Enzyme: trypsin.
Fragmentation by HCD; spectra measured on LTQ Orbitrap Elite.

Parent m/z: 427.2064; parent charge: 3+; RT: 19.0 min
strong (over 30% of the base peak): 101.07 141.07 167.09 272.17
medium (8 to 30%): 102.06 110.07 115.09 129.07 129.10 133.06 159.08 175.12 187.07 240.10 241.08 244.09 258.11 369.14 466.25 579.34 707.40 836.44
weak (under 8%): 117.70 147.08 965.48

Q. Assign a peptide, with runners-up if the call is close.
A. {"ADQEEQIH[Carbamidomethyl]PR": "90%"}

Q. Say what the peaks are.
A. {"175.12": "y(1)", "272.17": "y(2)", "466.25": "y(3)", "579.34": "y(4)", "707.40": "y(5)", "836.44": "y(6)", "965.48": "y(7)", "187.07": "b(2)", "159.08": "a(2)", "240.10": "int(QE-18)", "244.09": "int(DQ)", "258.11": "int(QE)", "101.07": "Imm-Q", "102.06": "Imm-E", "110.07": "Imm-H"}

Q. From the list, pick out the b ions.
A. b2.